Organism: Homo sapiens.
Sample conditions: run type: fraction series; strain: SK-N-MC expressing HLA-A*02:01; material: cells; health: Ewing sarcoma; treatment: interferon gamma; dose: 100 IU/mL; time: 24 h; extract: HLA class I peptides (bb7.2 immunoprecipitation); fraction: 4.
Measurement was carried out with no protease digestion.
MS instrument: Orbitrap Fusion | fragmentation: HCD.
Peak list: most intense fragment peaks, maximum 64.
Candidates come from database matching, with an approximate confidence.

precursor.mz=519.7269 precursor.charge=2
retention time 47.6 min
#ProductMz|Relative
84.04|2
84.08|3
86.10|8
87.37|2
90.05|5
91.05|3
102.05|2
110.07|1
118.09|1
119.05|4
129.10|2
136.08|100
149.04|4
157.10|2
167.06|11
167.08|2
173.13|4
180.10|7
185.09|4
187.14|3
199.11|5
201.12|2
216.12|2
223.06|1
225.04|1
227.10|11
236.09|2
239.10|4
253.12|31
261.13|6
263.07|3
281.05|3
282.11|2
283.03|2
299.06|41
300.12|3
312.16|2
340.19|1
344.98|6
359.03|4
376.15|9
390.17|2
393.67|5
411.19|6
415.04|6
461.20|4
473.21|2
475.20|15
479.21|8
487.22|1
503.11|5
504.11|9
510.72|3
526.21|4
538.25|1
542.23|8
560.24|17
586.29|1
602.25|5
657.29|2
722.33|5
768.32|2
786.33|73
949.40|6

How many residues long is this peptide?
9 residues in total.

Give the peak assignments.
m/z 90.05: y1 +A
m/z 253.12: y2 +Y
m/z 479.21: y4 +PE
m/z 261.13: b2 +LM(ox)
m/z 376.15: b3 +D
m/z 473.21: b4 +P
m/z 560.24: b5 +S
m/z 657.29: b6 +P
m/z 786.33: b7 +E
m/z 949.40: b8 +Y
m/z 461.20: y4-H2O
m/z 312.16: b3-CH4SO
m/z 542.23: b5-H2O
m/z 722.33: b7-CH4SO
m/z 768.32: b7-H2O
m/z 510.72: p-H2O++
m/z 157.10: int PS-CO
m/z 167.08: int PS-H2O
m/z 185.09: int PS
m/z 199.11: int PE-CO
m/z 227.10: int PE
m/z 263.07: int M(ox)D
m/z 282.11: int DPS-H2O
m/z 300.12: int DPS
m/z 390.17: int PEY
m/z 411.19: int PSPE
m/z 84.04: imm(E-H2O)
m/z 86.10: imm(L/I)
m/z 102.05: imm(E)
m/z 136.08: imm(Y)

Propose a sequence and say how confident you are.
LM(ox)DPSPEYA (very strong)

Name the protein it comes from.
DNA (cytosine-5)-methyltransferase 1 (DNMT1, P26358), residues 488 to 496.

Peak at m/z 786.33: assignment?
m/z 786.33 is due to b7, that is, the first 7 residues (LMDPSPE), charge 1+.

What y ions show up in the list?
y1, y2 and y4.

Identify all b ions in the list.
b2, b3, b4, b5, b6, b7 and b8.